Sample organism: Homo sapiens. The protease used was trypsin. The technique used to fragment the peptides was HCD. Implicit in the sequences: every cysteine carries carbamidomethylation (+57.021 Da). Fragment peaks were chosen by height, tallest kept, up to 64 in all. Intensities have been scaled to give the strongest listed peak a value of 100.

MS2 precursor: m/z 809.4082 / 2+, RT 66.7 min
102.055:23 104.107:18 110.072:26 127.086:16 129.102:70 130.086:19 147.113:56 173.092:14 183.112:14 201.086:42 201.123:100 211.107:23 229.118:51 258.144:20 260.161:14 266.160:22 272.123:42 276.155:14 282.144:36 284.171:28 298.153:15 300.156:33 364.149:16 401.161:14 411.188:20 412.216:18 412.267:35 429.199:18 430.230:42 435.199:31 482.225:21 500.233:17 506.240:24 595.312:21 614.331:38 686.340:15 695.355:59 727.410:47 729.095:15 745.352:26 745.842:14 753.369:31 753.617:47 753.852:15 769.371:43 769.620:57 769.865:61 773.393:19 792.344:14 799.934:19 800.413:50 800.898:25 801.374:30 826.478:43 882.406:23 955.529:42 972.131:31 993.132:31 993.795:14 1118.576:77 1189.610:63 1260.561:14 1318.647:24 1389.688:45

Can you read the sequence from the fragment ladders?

The neutral mass of the precursor (m/z 809.4082, 2+) is 1616.802 Da.

y series from the C-terminal end, starting value H2O + H+ (19.018):
y1 147.113: +128.095 = K
y2 284.171: +137.058 = H
y3 412.267: +128.096 = K
y5 614.331: +202.064 = maybe A + M, or D + S; order not shown
y6 727.410: +113.079 = L/I
y7 826.478: +99.068 = V
y8 955.529: +129.051 = E
y9 1118.576: +163.047 = Y
y10 1189.610: +71.034 = A
y11 1318.647: +129.037 = E
y12 1389.688: +71.041 = A
Spacing between the final y ion and MH+: 228.12 = maybe D + L/I, or E + V; order not shown

Series: b; read from: N-terminus; start: a proton (1.007):
b2 229.118: +228.111 = maybe D + L/I, or E + V, or M + P; order not shown
b3 300.156: +71.038 = A
b4 429.199: +129.043 = E
b5 500.233: +71.034 = A
b7 792.344: +292.111 = maybe E + Y; order not shown

Sequence with mass gaps: <gap 228.111>AEAYEVL<gap 202.064>KHK. Mass does not tell L from I, so L stands for either.

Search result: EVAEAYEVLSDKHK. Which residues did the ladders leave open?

228.111 Da is EV, whose residues add up to 228.111.
202.064 Da is SD, whose residues add up to 202.059.
The peptide's calculated mass is 1616.805 Da.

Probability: 99%
Marked peaks:
201.123 a2
1118.576 y9
129.102 y1-H2O
1189.610 y10
695.355 y12++
147.113 y1
229.118 b2
800.413 parent-H2O++
727.410 y6
1389.688 y12
826.478 y7
272.123 int. AEA
955.529 y8
201.086 int. AE
614.331 y5
282.144 b3-H2O
412.267 y3
300.156 b3
284.171 y2
110.072 immonium H
800.898 parent-NH3++
1318.647 y11
102.055 a1
211.107 b2-H2O
266.160 y2-H2O
595.312 y10++
482.225 b5-H2O
411.188 b4-H2O
130.086 y1-NH3
429.199 b4
500.233 b5
364.149 int. EAY
686.340 y12-H2O++
792.344 b7
173.092 int. AE-CO